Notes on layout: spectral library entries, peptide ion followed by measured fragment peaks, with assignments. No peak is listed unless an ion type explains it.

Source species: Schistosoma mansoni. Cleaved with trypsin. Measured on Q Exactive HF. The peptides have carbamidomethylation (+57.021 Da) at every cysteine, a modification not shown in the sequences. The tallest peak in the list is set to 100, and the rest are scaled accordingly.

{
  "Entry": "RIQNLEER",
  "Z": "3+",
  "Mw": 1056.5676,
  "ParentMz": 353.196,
  "mz_values": [84.045, 86.097, 87.055, 101.071, 102.055, 112.087, 157.108, 158.092, 175.118, 242.197, 270.192, 286.151, 287.134, 304.161, 398.249, 415.193, 433.203, 484.298, 495.268, 512.294, 546.289, 660.330],
  "intensity_values": [49, 100, 18, 12, 13, 11, 10, 11, 42, 17, 50, 11, 6, 61, 39, 43, 59, 30, 14, 90, 8, 9],
  "annotation": ["imm. E-H2O", "imm. L/I", "imm. N", "imm. Q", "imm. E", "imm. R-NH3", "y1-H2O", "y1-NH3", "y1", "a2", "b2", "y2-H2O", "y2-NH3", "y2", "b3", "y3-H2O", "y3", "a4", "b4-NH3", "b4", "y4", "y5"]
}
Est. probability: 99%

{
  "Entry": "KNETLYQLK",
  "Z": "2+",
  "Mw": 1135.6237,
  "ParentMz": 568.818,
  "mz_values": [84.045, 84.081, 86.097, 101.071, 101.107, 129.102, 130.086, 136.076, 147.113, 226.118, 260.196, 371.229, 388.255, 551.318, 586.321, 664.403, 765.449, 894.486, 991.508, 1008.535],
  "intensity_values": [6, 100, 22, 6, 6, 53, 13, 54, 19, 4, 8, 6, 6, 11, 8, 6, 9, 12, 6, 32],
  "annotation": ["imm. E-H2O", "imm. K-NH3", "imm. L/I", "imm. Q", "a1", "y1-H2O", "y1-NH3", "imm. Y", "y1", "b2-NH3", "y2", "y3-NH3", "y3", "y4", "b5", "y5", "y6", "y7", "y8-NH3", "y8"]
}
Est. probability: 99%

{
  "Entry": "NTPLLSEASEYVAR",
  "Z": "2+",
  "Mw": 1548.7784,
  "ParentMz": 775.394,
  "mz_values": [136.075, 724.360, 795.397, 924.445, 1011.467, 1124.555, 1237.641, 1334.691],
  "intensity_values": [27, 18, 30, 29, 100, 85, 27, 19],
  "annotation": ["imm. Y", "y6", "y7", "y8", "y9", "y10", "y11", "y12"]
}
Est. probability: 99%

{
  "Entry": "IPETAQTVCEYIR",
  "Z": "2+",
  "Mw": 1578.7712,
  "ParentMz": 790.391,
  "mz_values": [133.042, 136.076, 175.118, 183.149, 211.144, 328.150, 740.337, 839.404, 940.454, 1051.494, 1068.511, 1139.549, 1240.594, 1369.635],
  "intensity_values": [13, 32, 16, 12, 12, 23, 37, 29, 85, 12, 62, 66, 100, 57],
  "annotation": ["imm. C(cam)", "imm. Y", "y1", "a2", "b2", "int(PET)", "y5", "y6", "y7", "y8-NH3", "y8", "y9", "y10", "y11"]
}
Est. probability: 99%